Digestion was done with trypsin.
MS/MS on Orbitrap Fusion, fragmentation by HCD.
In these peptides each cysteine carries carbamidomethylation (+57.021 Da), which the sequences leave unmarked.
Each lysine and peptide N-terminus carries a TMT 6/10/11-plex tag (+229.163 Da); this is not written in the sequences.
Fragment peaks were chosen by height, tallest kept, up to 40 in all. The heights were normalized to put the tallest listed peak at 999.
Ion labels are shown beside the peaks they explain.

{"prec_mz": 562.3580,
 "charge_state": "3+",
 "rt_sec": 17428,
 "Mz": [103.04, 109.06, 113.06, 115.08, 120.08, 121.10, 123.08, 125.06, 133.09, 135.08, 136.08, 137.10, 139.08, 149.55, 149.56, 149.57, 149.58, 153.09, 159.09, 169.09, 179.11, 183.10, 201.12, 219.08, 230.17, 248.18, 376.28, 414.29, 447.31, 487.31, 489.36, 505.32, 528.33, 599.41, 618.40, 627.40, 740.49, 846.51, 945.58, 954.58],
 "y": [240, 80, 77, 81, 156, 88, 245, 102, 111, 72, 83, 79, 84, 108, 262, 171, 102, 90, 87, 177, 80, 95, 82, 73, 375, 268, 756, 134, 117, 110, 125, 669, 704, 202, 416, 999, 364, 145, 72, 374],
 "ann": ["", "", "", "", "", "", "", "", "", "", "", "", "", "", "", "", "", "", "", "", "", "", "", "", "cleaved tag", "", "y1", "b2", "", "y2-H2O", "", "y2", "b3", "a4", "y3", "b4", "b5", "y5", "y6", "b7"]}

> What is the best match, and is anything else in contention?
ALNVIVDLLEK
Confidence: 99%

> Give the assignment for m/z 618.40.
The m/z 618.40 peak is y3, meaning the last 3 residues (LEK), charge 1+.